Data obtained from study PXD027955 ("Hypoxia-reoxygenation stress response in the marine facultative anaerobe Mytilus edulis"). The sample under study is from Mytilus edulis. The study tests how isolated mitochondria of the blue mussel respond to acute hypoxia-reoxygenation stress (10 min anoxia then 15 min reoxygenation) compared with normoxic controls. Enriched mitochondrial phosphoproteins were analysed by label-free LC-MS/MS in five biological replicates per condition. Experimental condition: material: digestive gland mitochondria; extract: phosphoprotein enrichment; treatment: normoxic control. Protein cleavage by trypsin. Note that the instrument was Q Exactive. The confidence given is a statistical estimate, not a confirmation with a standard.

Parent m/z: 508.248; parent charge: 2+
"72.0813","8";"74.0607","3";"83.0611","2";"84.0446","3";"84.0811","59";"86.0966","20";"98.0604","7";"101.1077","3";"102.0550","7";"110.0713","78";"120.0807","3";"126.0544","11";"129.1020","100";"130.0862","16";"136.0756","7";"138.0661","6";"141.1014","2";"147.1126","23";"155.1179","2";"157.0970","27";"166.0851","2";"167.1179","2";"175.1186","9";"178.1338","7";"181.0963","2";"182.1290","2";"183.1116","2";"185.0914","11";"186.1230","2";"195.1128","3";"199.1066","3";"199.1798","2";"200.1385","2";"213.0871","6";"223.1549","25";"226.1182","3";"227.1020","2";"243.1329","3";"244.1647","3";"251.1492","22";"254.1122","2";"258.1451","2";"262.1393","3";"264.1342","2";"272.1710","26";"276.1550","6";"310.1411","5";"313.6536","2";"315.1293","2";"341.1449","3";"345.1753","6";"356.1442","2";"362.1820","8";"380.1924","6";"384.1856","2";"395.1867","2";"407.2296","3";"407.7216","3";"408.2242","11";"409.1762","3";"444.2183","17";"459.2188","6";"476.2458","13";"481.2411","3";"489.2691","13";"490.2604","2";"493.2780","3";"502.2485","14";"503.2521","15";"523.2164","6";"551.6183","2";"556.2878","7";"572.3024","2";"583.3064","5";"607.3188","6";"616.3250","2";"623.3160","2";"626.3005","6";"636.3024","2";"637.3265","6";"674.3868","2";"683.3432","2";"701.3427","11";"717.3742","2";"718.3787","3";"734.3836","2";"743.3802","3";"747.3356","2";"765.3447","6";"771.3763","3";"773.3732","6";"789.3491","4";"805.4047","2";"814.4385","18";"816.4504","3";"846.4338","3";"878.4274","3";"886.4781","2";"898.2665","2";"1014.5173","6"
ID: HLEINM(ox)DK, 0.99
Mods: oxidation on M6
Chemical formula: C42H70N12O15S
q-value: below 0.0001
Measured neutral mass: 1014.481 Da
Order not shown by the fragments: none
Ion assignments:
| m/z | ion |
|---|---|
| 84.0446 | Imm-E-H2O |
| 84.0811 | Imm-K-NH3 |
| 86.0966 | Imm-L/I |
| 101.1077 | Imm-K |
| 102.0550 | Imm-E |
| 110.0713 | Imm-H |
| 129.1020 | y1-H2O |
| 130.0862 | y1-NH3 |
| 147.1126 | y1 |
| 223.1549 | a2 |
| 251.1492 | b2 |
| 262.1393 | y2 |
| 310.1411 | y5-NH3++ |
| 345.1753 | y3-CH4SO |
| 362.1820 | b3-H2O |
| 380.1924 | b3 |
| 409.1762 | y3 |
| 459.2188 | y4-CH4SO |
| 476.2458 | p-CH4SO++ |
| 493.2780 | b4 |
| 523.2164 | y4 |
| 572.3024 | y5-CH4SO |
| 607.3188 | b5 |
| 636.3024 | y5 |
| 701.3427 | y6-CH4SO |
| 747.3356 | y6-H2O |
| 765.3447 | y6 |
| 878.4274 | y7 |